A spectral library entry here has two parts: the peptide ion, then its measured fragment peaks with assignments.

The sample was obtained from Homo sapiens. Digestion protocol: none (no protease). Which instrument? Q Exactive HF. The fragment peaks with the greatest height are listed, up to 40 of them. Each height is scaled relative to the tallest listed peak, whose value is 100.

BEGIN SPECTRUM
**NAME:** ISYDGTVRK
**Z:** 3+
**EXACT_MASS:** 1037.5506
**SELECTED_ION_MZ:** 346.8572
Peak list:
72.081:3 immonium V
83.698:15
84.081:6 immonium K-NH3
86.097:100 immonium L/I
87.056:3
102.092:2
105.175:2
116.071:2
129.102:4 y1-H2O
130.751:2
130.766:6
130.780:11
130.791:3
130.801:2
136.076:23 immonium Y
173.128:6 a2
201.124:3 b2
210.208:2
217.101:2
223.095:3
223.108:69 internal-SY-CO
233.093:3 internal-SY-H2O
251.103:9 internal-SY
269.186:2
279.097:3 internal-YD
287.160:6
303.212:2 y2
329.207:4
366.130:3 internal-SYD
402.282:3 y3
422.646:2
432.257:4
503.331:2 y4
523.118:3
547.282:7
560.351:30 y5
657.369:4 y6-H2O
675.378:42 y6
1035.318:3
1050.097:3
END SPECTRUM
Match probability: 99%

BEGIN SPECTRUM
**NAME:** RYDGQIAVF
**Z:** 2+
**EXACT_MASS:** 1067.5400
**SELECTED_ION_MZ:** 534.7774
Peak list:
83.684:5
83.702:30
83.710:7
84.044:16 immonium Q-NH3
84.081:7
86.097:100 immonium L/I
88.076:5
105.180:5
109.065:5
120.081:56 immonium F
123.081:5
129.102:6
130.773:11
130.786:36
130.797:13
142.636:4
143.118:7
166.087:47 y1
181.898:4
184.038:4
209.279:13
219.136:10
265.155:16 y2
287.055:8
299.131:5
405.255:5
435.201:7 b3
523.145:11
620.279:91 b5
667.882:5
705.369:9 a6
733.363:62 b6
759.388:6
776.401:25 a7
804.400:92 b7
810.526:6
875.469:15 a8
881.998:6
903.471:10 b8
1100.272:8
END SPECTRUM
Match probability: 99%

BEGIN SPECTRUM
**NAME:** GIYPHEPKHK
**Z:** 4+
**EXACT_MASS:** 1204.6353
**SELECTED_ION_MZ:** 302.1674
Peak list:
83.692:8
84.081:34 immonium K-NH3
86.097:53 immonium L/I
88.076:19
91.055:6
97.066:6
100.113:13
102.092:6
110.072:21 immonium H
118.123:8
119.050:7
129.103:21 y1-H2O
130.087:9 y1-NH3
130.769:10
136.076:100 immonium Y
143.118:74 a2
147.113:8 y1
156.077:9
166.061:7
185.165:6
226.155:9 internal-PK
231.124:6
235.119:25 internal-PH
255.164:6 y4++
257.098:6
266.162:10 y2-H2O
267.087:15
267.109:11 internal-HE
267.123:8
284.112:9
284.149:17
284.170:12 y2
285.094:11
364.162:8 internal-PHE
509.320:15 y4
547.182:7
603.198:9
620.351:6 y5-H2O
775.418:16 y6
872.475:18 y7
END SPECTRUM
Match probability: 99%